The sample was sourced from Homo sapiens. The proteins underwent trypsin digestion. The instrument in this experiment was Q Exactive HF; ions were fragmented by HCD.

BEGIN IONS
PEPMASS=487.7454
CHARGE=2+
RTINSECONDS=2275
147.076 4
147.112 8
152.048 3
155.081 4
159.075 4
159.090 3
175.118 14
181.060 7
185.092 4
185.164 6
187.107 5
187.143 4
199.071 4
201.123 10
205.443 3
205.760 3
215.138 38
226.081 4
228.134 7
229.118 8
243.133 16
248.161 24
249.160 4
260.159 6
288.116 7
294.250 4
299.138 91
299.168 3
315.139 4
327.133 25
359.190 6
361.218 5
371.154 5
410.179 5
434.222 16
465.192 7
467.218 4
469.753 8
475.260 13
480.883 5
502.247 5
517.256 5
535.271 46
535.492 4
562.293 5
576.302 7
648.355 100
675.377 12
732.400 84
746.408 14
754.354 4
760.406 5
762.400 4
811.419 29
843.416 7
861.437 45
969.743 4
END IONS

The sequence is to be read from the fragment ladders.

A neutral mass of 973.476 Da follows from the precursor at m/z 487.7454 with charge 2+.

Series: y; read from: C-terminus; start: water plus a proton (19.018):
y1 147.112: +128.094 = K
y2 248.161: +101.049 = T
y? 434.222: +186.061 = maybe W, or A + D, or E + G; order not shown
y? 535.271: +101.049 = T
y? 648.355: +113.084 = L/I
y? 811.419: +163.064 = Y
Beyond the last y ion, up to the whole peptide (MH+): 163.06 = Y

So far the sequence reads YYLT[gap 186.061]TK, with masses in place of the unread parts. Each L may be isoleucine.

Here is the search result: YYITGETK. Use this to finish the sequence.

GE weighs 186.064, for the gap of 186.061.
Its calculated mass is 973.476 Da, and the precursor gives 973.476.

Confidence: 0.99
Annotation: 147.112 = y1, 159.075 = int TG, 187.143 = int IT-CO, 215.138 = int IT, 248.161 = y2, 288.116 = int TGE, 299.138 = a2, 327.133 = b2, 359.190 = y3-H2O, 434.222 = y4, 517.256 = y5-H2O, 535.271 = y5, 648.355 = y6, 811.419 = y7